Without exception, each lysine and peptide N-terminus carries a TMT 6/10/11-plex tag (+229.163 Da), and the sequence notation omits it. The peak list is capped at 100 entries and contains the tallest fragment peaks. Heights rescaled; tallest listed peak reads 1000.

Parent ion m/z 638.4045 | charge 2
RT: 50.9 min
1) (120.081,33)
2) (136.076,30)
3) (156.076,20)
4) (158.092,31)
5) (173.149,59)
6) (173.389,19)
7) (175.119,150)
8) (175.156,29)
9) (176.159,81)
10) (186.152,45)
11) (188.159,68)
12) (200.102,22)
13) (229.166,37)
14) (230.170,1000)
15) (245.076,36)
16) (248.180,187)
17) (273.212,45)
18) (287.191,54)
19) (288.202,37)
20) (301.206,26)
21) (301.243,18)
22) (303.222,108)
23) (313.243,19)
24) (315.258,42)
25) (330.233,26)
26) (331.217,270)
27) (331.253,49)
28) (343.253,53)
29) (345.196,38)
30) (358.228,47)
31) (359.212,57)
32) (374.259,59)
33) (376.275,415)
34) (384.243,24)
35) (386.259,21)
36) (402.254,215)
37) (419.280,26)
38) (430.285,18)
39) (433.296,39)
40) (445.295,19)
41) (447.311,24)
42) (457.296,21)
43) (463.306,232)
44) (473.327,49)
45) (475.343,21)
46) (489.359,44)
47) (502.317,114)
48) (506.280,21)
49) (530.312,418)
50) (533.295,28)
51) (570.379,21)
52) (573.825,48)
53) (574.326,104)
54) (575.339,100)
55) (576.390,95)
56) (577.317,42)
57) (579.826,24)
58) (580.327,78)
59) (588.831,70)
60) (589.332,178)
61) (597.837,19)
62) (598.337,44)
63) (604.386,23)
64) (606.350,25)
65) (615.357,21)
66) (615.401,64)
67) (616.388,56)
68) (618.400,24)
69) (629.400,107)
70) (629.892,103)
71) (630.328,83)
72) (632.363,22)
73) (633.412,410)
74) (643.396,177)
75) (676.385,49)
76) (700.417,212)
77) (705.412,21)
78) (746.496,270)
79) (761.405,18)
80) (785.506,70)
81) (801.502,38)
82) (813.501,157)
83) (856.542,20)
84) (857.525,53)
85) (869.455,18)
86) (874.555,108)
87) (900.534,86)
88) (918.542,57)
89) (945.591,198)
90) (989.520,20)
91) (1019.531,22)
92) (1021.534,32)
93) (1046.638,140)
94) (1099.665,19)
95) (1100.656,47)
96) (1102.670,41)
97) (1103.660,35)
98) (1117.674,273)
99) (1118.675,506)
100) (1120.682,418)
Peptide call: TAQLGLSK (confidence 99%)
Elemental formula: C51[13C]8H104N12[15N]2O16
Precursor mass error: -1.5 ppm
Cleavages seen: 7 of 7
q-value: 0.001
Protein match: MIP04163p (Mitf, C3KGP2)
Position in protein: 407-414
Ions assigned: 376.275 y1 | 463.306 y2 | 576.390 y3 | 633.412 y4 | 746.496 y5 | 874.555 y6 | 945.591 y7 | 331.217 b1 | 402.254 b2 | 530.312 b3 | 643.396 b4 | 700.417 b5 | 813.501 b6 | 900.534 b7 | 445.295 y2-18 | 615.401 y4-18 | 616.388 y4-17 | 856.542 y6-18 | 857.525 y6-17 | 384.243 b2-18 | 303.222 a1 | 374.259 a2 | 502.317 a3 | 785.506 a6 | 629.400 parent-18(2+) | 629.892 parent-17(2+) | 200.102 int. AQ | 230.170 intact tag

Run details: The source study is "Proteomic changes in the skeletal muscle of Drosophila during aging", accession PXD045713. The biological material was derived from Drosophila melanogaster. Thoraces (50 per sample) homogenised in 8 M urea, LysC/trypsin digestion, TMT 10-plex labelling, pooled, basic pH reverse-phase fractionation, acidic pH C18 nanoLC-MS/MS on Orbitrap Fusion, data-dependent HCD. The sample was digested using trypsin. For these measurements the instrument was Orbitrap Fusion and fragmentation was done by HCD.